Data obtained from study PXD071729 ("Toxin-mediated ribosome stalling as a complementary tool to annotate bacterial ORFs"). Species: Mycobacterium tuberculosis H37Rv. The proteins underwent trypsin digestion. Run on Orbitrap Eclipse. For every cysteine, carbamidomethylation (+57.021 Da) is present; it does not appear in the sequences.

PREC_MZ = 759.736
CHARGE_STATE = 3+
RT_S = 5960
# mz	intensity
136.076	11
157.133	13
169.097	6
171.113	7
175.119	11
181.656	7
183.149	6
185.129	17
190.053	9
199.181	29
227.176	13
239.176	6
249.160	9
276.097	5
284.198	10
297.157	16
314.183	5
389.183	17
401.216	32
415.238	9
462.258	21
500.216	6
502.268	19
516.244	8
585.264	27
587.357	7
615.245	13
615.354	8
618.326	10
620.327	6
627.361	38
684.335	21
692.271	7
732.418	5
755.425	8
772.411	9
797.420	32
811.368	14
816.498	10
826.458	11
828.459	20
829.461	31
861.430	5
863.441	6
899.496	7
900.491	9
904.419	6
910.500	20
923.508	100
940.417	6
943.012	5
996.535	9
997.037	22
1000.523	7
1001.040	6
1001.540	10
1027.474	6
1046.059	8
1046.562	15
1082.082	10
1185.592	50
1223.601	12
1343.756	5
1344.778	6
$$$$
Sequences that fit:
#1 VALEPLCEDLTIPAQPQLNR (90%)
Matched intensity: 29%
Bonds covered: 8 of 19
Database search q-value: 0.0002
Protein: Putative isochorismate synthase MenF (menF, P9WFW9)
Protein's organism: Mycobacterium tuberculosis
Residues the ladder does not order: V1-A2, E4-D9, L10-I12, P16-N19
Fragment assignments: 923.51 y(8), 627.36 y(5), 462.26 y(8)++, 297.16 int(PAQ), 615.25 int(PLCED), 1223.60 b(11)-H2O, 175.12 y(1), 826.46 y(7), 284.20 b(3), 755.43 y(6), 171.11 b(2), 1027.47 b(9), 500.22 int(EPLC), 314.18 y(5)++